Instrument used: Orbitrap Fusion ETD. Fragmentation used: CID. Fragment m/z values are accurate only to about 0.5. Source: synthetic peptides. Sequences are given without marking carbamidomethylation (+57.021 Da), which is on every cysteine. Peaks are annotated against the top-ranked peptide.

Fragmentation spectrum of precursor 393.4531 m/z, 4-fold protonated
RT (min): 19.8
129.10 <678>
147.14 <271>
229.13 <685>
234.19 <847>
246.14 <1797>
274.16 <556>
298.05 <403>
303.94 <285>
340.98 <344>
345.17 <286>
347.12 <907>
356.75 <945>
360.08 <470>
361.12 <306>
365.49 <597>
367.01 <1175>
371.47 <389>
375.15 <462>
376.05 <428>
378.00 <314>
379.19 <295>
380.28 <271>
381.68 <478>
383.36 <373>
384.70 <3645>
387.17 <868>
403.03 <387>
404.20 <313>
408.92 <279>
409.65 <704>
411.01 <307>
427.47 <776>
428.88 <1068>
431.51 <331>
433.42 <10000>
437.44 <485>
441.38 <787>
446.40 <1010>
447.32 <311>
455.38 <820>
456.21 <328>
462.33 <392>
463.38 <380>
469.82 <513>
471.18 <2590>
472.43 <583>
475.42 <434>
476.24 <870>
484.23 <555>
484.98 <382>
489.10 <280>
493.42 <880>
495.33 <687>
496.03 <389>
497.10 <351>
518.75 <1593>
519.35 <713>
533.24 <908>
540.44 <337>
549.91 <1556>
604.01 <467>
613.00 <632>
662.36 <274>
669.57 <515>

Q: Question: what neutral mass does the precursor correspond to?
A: Computed: 1569.783 Da. Method: (m/z − 1.00728) × 4.

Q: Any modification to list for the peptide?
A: No modifications to list.

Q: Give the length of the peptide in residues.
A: Length: 14 residues.

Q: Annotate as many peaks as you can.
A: 147.14 (y1 +K); 234.19 (y2 +S); 347.12 (y3 +I); 476.24 (y4 +E); 533.24 (y5 +G); 662.36 (y6 +E); 428.88 (y8^2 +GH); 493.42 (y9^2 +E); 549.91 (y10^2 +L); 367.01 (y10^3); 433.42 (y12^3 +AK); 471.18 (y13^3 +I); 274.16 (b2 +CI); 345.17 (b3 +A); 387.17 (b7^2); 455.38 (b8^2 +H); 446.40 (b8-H2O^2); 246.14 (a2)

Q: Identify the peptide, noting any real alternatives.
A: CIAKLEGHEGEISK, probability 0.99

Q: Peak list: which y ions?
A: y1, y2, y3, y4, y5, y6, y8, y9, y10, y12 and y13.